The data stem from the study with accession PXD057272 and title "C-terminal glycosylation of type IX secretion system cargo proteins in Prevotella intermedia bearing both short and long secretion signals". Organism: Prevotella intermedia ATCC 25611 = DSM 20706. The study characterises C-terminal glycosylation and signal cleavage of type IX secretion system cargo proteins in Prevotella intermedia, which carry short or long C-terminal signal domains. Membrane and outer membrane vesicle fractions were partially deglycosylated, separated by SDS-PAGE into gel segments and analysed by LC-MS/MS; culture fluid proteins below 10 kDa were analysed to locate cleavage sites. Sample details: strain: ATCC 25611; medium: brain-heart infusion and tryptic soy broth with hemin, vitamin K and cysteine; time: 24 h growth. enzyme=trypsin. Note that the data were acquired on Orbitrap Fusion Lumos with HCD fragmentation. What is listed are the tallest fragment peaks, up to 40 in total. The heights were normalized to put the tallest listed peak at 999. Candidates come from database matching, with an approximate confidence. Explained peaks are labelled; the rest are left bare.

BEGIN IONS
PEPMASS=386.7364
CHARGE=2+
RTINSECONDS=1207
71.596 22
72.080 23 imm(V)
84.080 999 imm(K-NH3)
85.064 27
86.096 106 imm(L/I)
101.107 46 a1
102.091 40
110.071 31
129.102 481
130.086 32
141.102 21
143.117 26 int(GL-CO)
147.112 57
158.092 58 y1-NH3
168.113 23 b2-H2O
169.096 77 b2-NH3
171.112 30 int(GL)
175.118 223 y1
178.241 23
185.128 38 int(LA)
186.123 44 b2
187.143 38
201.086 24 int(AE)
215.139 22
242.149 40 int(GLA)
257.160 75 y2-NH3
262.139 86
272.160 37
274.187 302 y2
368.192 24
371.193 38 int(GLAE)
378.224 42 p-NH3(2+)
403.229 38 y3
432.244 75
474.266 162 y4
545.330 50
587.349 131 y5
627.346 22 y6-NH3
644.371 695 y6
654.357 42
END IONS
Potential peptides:
  KGLAEVR, probability 99%
PTMs: none
Chemical formula: C33H61N11O10
Theoretical neutral mass: 771.4603 Da
Precursor error: -2.6 ppm
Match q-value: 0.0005
From protein: tRNA (guanine-N(1)-)-methyltransferase (trmD, A0A2A6EBK4)
Location: 28-34
Protein's organism: Prevotella intermedia
Measured neutral mass: 771.458 Da
Residues the ladder does not order: none